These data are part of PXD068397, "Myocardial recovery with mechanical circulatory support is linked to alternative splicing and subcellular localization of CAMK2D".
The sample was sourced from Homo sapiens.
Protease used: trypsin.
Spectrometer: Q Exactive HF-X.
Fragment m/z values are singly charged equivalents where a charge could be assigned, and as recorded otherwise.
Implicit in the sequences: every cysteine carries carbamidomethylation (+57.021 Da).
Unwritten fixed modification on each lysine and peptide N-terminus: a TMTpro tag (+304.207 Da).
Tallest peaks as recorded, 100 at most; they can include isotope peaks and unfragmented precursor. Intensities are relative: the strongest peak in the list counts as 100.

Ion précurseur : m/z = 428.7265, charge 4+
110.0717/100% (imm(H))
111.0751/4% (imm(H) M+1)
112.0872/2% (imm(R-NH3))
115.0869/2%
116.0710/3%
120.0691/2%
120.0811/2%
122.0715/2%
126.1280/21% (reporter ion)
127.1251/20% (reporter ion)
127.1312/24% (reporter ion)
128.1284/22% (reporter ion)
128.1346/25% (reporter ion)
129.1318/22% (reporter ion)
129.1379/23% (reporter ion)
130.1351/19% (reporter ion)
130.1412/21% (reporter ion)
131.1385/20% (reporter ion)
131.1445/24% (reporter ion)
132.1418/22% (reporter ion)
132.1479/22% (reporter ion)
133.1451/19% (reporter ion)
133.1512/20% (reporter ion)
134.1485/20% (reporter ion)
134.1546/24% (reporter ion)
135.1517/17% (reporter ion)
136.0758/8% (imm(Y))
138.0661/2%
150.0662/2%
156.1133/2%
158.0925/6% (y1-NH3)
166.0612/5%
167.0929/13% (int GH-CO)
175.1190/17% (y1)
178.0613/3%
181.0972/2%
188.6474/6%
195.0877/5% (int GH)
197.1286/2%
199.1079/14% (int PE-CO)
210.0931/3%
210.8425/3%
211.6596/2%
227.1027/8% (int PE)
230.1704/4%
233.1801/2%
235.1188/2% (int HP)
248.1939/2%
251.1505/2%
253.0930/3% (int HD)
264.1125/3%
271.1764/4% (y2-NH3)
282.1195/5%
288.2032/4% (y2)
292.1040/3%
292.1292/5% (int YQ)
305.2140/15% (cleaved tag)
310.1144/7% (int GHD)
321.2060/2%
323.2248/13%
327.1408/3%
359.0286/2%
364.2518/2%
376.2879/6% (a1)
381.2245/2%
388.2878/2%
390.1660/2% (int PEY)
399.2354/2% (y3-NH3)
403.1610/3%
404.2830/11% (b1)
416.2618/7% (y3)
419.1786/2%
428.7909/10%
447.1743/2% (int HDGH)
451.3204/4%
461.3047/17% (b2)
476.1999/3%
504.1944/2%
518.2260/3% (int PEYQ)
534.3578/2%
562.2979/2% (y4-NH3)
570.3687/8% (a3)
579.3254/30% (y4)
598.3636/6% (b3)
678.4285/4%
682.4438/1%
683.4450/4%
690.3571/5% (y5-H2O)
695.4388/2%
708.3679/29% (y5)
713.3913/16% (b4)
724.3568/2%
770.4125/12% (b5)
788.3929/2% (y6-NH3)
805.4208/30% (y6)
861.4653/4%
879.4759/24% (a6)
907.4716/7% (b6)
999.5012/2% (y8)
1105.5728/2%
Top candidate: VGHDGHPEYQIR
Reliability: firm
Mods: only the fixed ones
Elemental formula: C69[13C]7H115N21[15N]2O22
Theoretical neutral mass: 1710.8763 Da
Share of listed intensity explained: 86%
Bond coverage: 11 of 11
From protein: Cullin-7 (CUL7, Q14999)
Species: Homo sapiens
Observed mass: 1710.877 Da